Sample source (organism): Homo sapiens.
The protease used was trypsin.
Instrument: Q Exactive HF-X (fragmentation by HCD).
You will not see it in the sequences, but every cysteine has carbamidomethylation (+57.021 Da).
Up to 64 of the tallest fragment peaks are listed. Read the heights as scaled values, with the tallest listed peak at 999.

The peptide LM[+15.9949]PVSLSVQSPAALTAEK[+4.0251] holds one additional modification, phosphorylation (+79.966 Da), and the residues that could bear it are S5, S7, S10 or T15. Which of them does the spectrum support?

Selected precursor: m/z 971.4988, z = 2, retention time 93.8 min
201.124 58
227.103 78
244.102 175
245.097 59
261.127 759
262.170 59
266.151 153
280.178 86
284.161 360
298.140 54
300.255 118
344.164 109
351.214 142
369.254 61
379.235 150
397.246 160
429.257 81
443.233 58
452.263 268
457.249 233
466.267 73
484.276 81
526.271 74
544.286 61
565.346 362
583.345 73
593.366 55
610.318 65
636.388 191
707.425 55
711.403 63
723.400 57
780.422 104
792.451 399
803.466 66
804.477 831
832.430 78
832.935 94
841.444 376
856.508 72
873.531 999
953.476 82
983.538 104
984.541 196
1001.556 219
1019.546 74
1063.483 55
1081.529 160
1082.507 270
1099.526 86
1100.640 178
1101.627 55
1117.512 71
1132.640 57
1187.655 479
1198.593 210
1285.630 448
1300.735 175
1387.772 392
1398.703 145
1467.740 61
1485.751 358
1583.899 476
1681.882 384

y10 at 1099.526 and y11 at 1198.593 can be explained by S10 but not by S7. Take y11 at 1198.593, y12 at 1285.630 and y13 at 1398.703: this evidence fits S10 and not S5. y4 at 452.263, y5 at 565.346 and y8 at 804.477 can be explained by S10 but not by T15. Result: site S10, LM[+15.9949]PVSLSVQS[+79.9663]PAALTAEK[+4.0251].

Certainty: 99%
Peaks accounted for: 280.178 [y2] | 351.214 [y3] | 452.263 [y4] | 565.346 [y5] | 636.388 [y6] | 707.425 [y7] | 804.477 [y8] | 1099.526 [y10] | 1198.593 [y11] | 1285.630 [y12] | 1398.703 [y13] | 1485.751 [y14] | 1681.882 [y16] | 841.444 [y16^2] | 261.127 [b2] | 457.249 [b4] | 544.286 [b5] | 262.170 [y2-H2O] | 953.476 [y9-H2O] | 1001.556 [y10-H3PO4] | 1081.529 [y10-H2O] | 1082.507 [y10-NH3] | 1100.640 [y11-H3PO4] | 1187.655 [y12-H3PO4] | 1300.735 [y13-H3PO4] | 1387.772 [y14-H3PO4] | 1467.740 [y14-H2O] | 1583.899 [y16-H3PO4] | 792.451 [y16-H3PO4^2] | 832.430 [y16-H2O^2] | 832.935 [y16-NH3^2] | 526.271 [b5-H2O] | 593.366 [b6-CH4SO] | 429.257 [a4] | 201.124 [int(SL)] | 245.097 [int(M[+15.9949]P)] | 266.151 [int(PVS-H2O)] | 284.161 [int(PVS)] | 344.164 [int(M[+15.9949]PV)] | 397.246 [int(PVSL)] | 484.276 [int(PVSLS)] | 583.345 [int(PVSLSV)]